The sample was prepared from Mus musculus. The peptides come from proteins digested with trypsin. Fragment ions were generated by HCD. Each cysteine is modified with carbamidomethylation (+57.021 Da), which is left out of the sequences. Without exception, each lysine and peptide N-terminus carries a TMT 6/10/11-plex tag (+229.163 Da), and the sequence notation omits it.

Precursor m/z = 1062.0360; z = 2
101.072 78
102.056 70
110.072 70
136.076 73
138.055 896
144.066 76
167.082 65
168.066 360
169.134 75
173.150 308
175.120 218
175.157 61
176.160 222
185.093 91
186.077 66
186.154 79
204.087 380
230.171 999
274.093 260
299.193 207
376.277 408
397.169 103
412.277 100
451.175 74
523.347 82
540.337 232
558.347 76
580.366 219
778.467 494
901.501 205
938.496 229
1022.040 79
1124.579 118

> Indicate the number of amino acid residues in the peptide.
13 amino acid residues.

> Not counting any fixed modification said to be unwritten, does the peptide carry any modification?
Yes, it bears phosphorylation on S1.

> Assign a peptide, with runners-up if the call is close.
S[Phospho]IQFVDWCPTGFK
Conf.: firm, 99%

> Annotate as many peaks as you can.
376.277: y1 +K
523.347: y2 +F
580.366: y3 +G
778.467: y5 +PT
938.496: y6 +C
1124.579: y7 +W
397.169: b1 +S[Phospho]
412.277: b2-H3PO4
540.337: b3-H3PO4
901.501: b6-H3PO4
101.072: immonium Q
230.171: tag ion

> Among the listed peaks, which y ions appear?
y1, y2, y3, y5, y6 and y7.

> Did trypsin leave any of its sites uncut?
None present.

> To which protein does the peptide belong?
Tubulin alpha-1B chain (Tuba1b, P05213), residues 340 to 352; number of other genes with the same peptide: 1.